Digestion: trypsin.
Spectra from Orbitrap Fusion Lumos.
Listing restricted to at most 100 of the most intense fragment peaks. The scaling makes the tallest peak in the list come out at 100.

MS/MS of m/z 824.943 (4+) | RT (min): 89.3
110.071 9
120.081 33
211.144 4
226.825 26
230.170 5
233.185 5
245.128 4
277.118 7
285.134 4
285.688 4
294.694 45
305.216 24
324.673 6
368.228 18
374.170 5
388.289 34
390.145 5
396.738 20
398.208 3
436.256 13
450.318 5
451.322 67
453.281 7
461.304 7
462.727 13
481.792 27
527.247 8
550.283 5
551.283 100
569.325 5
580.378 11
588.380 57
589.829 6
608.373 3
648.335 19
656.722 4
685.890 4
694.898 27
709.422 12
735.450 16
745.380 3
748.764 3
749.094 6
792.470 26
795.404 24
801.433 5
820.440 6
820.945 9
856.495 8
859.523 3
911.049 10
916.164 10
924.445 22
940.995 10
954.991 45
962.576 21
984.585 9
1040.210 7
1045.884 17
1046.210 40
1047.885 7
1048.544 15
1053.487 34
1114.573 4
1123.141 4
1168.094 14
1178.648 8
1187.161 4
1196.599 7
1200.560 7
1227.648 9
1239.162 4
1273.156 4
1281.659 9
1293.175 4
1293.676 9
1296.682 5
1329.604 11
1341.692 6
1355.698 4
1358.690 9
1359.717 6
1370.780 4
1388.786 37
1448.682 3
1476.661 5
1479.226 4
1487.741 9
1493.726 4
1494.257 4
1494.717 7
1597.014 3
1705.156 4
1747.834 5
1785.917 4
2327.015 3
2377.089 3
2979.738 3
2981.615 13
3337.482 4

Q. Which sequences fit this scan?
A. [TMTpro]-MDPFEEFEFK[TMTpro]PLTDGLGFHK[TMTpro] 99%

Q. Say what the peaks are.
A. 110.071 -> imm H; 120.081 -> imm F; 211.144 -> internal-PL; 245.128 -> internal-PF; 277.118 -> internal-FE; 285.134 -> internal-FH; 294.694 -> y2^2; 305.216 -> cleaved tag; 368.228 -> y3^2; 374.170 -> internal-PFE; 396.738 -> y4^2; 436.256 -> b1; 451.322 -> y1; 453.281 -> y5^2; 481.792 -> y6^2; 551.283 -> b2; 580.378 -> internal-FK[TMTpro]; 588.380 -> y2; 589.829 -> y8^2; 648.335 -> b3; 656.722 -> y12^3; 685.890 -> y10-H2O^2; 694.898 -> y10^2; 709.422 -> internal-EFK[TMTpro]; 735.450 -> y3; 748.764 -> y14^3; 749.094 -> y14^3 M+1; 792.470 -> y4; 795.404 -> b4; 820.440 -> precursor-H2O^4; 856.495 -> internal-FEFK[TMTpro]; 911.049 -> y11^2; 916.164 -> y18^3; 924.445 -> b5; 954.991 -> b10^2; 962.576 -> y6; 984.585 -> y12^2; 1053.487 -> b6; 1168.094 -> b14^2; 1178.648 -> y8; 1187.161 -> y15^2; 1196.599 -> b15^2; 1200.560 -> b7; 1273.156 -> b17-NH3^2; 1281.659 -> b17^2; 1329.604 -> b8; 1370.780 -> y10-H2O; 1388.786 -> y10; 1448.682 -> a9; 1476.661 -> b9

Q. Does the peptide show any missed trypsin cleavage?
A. Missed cleavages: none.